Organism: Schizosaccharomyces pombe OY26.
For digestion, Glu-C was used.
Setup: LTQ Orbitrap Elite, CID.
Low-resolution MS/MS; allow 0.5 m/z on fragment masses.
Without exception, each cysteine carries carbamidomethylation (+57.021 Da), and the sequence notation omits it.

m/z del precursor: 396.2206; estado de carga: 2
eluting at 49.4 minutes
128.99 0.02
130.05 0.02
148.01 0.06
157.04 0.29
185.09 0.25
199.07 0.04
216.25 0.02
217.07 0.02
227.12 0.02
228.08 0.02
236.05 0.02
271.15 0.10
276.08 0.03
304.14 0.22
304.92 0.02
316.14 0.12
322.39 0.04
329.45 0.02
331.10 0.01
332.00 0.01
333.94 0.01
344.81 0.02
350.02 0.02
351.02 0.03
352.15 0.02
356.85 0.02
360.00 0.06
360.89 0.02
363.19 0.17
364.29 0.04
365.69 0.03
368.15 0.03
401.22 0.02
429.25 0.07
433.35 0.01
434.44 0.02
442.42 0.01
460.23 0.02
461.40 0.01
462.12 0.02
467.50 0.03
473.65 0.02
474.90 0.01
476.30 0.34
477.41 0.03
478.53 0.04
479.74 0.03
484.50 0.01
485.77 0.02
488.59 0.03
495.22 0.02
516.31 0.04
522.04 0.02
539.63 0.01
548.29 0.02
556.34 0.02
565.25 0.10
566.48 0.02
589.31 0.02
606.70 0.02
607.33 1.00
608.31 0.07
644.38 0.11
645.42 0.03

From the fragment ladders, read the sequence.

The precursor's neutral mass is 790.427 Da, given m/z 396.2206 and charge 2+.

Take water plus a proton (19.018) as the start and read the y series from the C-terminus:
y1 148.01: +128.99 = E
y2 276.08: +128.07 = K/Q
y3 363.19: +87.11 = S
y4 476.30: +113.11 = L/I
y5 607.33: +131.03 = M
What remains between the final y ion and the whole peptide (MH+)? 184.10 = maybe A + L/I, or P + S; order not shown

b series, reading in from the N-terminus, initial value a proton (1.007):
b2 185.09: +184.08 = maybe A + L/I, or P + S; order not shown
b3 316.14: +131.05 = M
b4 429.25: +113.11 = L/I
b5 516.31: +87.06 = S
b6 644.38: +128.07 = K/Q
Spacing between the final b ion and MH+ minus water: 129.04 = E

Sequence with mass gaps: [gap 184.08]MLS(K/Q)E. L stands for leucine or isoleucine, which have the same mass.

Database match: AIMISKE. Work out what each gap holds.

Gap 184.08 -> AI (184.121)
Its calculated mass is 790.426 Da, and the precursor gives 790.427.

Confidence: 99%
Interpreted peaks: y1 (148.01), a2 (157.04), b2 (185.09), y2 (276.08), y5²⁺ (304.14), b3 (316.14), y3 (363.19), y3 13C (364.29), a4 (401.22), b4 (429.25), y4 (476.30), y4 13C (477.41), b5 (516.31), y5 (607.33), y5 13C (608.31), b6 (644.38), b6 13C (645.42)